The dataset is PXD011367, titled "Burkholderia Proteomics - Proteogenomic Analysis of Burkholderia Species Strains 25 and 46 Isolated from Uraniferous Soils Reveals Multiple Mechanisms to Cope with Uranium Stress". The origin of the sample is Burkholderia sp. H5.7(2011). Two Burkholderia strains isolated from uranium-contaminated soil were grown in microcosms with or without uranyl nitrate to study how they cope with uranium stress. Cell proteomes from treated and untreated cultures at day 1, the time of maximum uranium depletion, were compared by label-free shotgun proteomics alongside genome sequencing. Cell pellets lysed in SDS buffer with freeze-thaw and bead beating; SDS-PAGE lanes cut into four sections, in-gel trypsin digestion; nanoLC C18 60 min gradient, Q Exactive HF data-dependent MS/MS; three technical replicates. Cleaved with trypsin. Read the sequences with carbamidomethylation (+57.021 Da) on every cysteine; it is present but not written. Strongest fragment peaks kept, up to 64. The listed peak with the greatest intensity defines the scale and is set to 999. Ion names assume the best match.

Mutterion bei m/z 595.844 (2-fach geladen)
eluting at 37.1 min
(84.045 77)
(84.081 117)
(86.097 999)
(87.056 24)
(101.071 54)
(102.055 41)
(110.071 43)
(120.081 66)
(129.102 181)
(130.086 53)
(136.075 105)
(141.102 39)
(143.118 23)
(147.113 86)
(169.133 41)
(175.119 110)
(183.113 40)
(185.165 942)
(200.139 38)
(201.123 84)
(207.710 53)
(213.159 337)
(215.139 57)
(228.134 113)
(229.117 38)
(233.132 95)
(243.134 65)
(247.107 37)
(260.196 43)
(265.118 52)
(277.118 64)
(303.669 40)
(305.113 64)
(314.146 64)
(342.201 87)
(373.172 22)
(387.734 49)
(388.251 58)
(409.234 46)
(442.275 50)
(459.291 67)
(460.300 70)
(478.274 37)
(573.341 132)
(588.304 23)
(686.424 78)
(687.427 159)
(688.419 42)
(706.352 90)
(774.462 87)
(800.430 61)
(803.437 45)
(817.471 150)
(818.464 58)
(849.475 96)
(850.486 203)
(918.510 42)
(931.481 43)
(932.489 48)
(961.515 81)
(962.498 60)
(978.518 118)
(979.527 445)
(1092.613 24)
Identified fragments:
y1	147.113
y2	260.196
y3	388.251
y4	459.291
y5	573.341
y6	686.424
y7	849.475
y8	978.518
b2	213.159
b3	342.201
b7	803.437
b8	931.481
y1-H2O	129.102
y1-NH3	130.086
y4-NH3	442.275
y8-NH3	961.515
a2	185.165
internal-LN-CO	200.139
internal-IE-CO	215.139
internal-LN	228.134
internal-IE	243.134
internal-NAQ	314.146
imm(E-H2O)	84.045
imm(K-NH3)	84.081
imm(L/I)	86.097
imm(N)	87.056
imm(Q)	101.071
imm(E)	102.055
imm(Y)	136.075
b8 isotope	932.489
Interpretation: VIEYLNAQLK
ID confidence: 99%
Next best: none
Modified residues: none | Cleavages seen: 8 of 9 | Precursor neutral mass: 1189.673 Da | Order not shown by the fragments: V1-I2